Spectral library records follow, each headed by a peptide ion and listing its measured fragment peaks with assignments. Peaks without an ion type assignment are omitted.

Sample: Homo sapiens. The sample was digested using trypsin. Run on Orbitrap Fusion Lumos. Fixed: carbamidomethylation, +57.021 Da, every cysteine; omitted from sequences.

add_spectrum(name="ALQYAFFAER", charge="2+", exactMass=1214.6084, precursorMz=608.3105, mass_to_charge=[120.081, 136.075, 157.133, 175.119, 185.128, 191.118, 219.113, 235.108, 242.150, 264.135, 287.134, 292.129, 304.162, 313.187, 335.172, 358.173, 363.166, 366.182, 375.199, 382.177, 476.252, 505.242, 507.246, 522.268, 652.309, 669.336, 740.373, 903.435, 1014.469, 1031.494], relInt=[12, 2, 46, 13, 19, 2, 2, 2, 7, 8, 2, 5, 5, 19, 2, 3, 3, 2, 14, 2, 3, 2, 29, 30, 2, 45, 68, 100, 17, 42], label=["imm(F)", "imm(Y)", "a2", "y1", "b2", "internal-AF-CO", "internal-AF", "internal-YA", "internal-LQ", "internal-QY-CO", "y2-NH3", "internal-QY", "y2", "b3", "y5++", "y3-NH3", "internal-QYA", "internal-AFF", "y3", "internal-YAF", "b4", "y4-NH3", "y8-H2O++", "y4", "y5-NH3", "y5", "y6", "y7", "y8-NH3", "y8"])
Match confidence: 99%

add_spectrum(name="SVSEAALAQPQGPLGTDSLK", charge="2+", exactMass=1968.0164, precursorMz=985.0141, mass_to_charge=[159.112, 185.128, 187.107, 217.081, 256.129, 256.165, 270.108, 288.118, 347.230, 359.155, 385.171, 403.181, 456.208, 474.219, 517.261, 527.246, 545.257, 563.305, 612.322, 620.325, 640.329, 658.341, 711.366, 729.378, 830.461, 887.483, 998.512, 1015.536, 1094.585, 1112.594, 1222.643, 1223.630, 1240.651, 1311.690, 1424.772, 1495.806], relInt=[4, 3, 3, 5, 3, 3, 3, 12, 3, 10, 5, 2, 15, 4, 3, 25, 8, 3, 3, 9, 8, 5, 3, 4, 11, 24, 5, 4, 7, 100, 7, 26, 6, 25, 9, 6], label=["a2", "internal-AL", "b2", "internal-SE", "b3-H2O", "internal-AAL", "internal-SEA-H2O", "internal-SEA", "y3", "internal-SEAA", "b4-H2O", "b4", "b5-H2O", "b5", "a6", "b6-H2O", "b6", "y5", "y12-NH3++", "y6", "b7-H2O", "b7", "b8-H2O", "b8", "y8", "y9", "y10-NH3", "y10", "y11-H2O", "y11", "y12-H2O", "y12-NH3", "y12", "y13", "y14", "y15"])
Match confidence: 99%

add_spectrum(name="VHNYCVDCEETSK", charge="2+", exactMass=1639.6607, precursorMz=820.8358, mass_to_charge=[209.138, 234.145, 237.134, 351.178, 753.309, 771.302, 967.396, 1127.438, 1290.499, 1404.539], relInt=[14, 15, 100, 31, 25, 21, 13, 18, 33, 48], label=["a2", "y2", "b2", "b3", "y6", "y12++", "y8", "y9", "y10", "y11"])
Match confidence: 99%